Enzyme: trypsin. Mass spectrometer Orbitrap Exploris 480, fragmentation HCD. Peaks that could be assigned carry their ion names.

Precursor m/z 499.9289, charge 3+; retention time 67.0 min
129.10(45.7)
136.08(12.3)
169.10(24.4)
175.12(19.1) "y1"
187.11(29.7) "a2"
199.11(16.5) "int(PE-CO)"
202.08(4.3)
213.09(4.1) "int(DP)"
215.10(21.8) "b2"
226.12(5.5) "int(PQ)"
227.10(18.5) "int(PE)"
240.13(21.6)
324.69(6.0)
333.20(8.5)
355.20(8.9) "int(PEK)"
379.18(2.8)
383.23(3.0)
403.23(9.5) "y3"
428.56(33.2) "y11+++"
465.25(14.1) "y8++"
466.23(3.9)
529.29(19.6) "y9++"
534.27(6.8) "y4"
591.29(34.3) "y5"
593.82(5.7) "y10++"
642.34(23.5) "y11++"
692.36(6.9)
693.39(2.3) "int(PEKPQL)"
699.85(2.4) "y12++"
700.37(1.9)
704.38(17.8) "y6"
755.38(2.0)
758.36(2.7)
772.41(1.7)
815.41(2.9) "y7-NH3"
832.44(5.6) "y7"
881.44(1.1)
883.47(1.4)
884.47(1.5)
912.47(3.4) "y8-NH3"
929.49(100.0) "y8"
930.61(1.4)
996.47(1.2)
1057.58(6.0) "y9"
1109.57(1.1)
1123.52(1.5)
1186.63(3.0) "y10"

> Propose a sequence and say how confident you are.
  VDPEKPQLGMIDR (firm)